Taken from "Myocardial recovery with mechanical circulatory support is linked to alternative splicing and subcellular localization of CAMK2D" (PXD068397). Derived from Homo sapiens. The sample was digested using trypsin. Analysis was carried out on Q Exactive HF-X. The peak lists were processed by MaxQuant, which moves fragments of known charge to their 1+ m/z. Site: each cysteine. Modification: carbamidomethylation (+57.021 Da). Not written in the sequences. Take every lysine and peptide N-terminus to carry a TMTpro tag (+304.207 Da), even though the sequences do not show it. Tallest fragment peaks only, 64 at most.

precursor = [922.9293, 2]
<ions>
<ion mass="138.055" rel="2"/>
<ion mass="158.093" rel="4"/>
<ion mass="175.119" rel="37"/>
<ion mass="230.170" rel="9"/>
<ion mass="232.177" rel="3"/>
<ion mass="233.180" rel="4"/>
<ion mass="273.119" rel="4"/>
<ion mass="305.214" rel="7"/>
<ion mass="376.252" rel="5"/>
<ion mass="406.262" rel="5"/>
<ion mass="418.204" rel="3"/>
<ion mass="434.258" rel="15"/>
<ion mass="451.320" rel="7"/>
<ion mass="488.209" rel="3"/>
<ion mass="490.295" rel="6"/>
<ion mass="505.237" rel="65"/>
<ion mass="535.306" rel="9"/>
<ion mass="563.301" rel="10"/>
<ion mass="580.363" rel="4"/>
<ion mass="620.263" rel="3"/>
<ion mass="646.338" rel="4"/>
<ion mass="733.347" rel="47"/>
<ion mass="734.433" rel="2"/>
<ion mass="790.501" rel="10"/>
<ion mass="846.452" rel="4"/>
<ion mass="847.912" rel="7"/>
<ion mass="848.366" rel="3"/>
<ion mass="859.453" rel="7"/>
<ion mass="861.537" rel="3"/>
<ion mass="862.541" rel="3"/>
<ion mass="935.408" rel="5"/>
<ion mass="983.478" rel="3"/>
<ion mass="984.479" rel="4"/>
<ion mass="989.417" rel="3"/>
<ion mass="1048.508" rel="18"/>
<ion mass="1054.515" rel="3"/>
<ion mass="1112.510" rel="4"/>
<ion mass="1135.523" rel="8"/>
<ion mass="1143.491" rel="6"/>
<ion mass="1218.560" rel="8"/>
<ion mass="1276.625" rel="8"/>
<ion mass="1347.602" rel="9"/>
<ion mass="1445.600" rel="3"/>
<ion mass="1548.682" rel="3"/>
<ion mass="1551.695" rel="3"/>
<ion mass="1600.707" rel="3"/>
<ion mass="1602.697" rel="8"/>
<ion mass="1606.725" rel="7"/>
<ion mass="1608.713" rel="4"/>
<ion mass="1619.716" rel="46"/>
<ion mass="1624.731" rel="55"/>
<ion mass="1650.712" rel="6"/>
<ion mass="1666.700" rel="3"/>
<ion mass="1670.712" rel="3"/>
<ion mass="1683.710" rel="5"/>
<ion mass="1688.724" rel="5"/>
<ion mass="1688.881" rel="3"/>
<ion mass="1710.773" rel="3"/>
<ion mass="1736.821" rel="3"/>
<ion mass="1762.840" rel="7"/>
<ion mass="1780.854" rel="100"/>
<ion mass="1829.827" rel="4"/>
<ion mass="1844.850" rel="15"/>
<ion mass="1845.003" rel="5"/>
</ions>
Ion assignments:
175.119	y1 +R
418.204	y3 +QD
505.237	y4 +S
620.263	y5 +N[Deamidated]
733.347	y6 +L
848.366	y7 +D
935.408	y8 +S
1135.523	y10 +SL
434.258	b1 +E
563.301	b2 +E
1112.510	b7
158.093	y1-NH3
273.119	y2-NH3
488.209	y4-NH3
1218.560	y11-CH4SO
1347.602	y12-CH4SO
646.338	b3-CH4SO
846.452	b5-CH4SO
1048.508	b7-CH4SO
1276.625	b9-CH4SO
406.262	a1
535.306	a2
1844.850	parent
305.214	whole tag
Shortlist:
* EEM[Oxidation]SLSDLN[Deamidated]SQDR, very high
PTMs: oxidation on M3 and deamidation on N9
Error: +0.6 ppm
Share of listed intensity explained: 45%
Bond coverage: 10 of 12
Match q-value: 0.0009
Species: Homo sapiens
Neutral mass: 1843.844 Da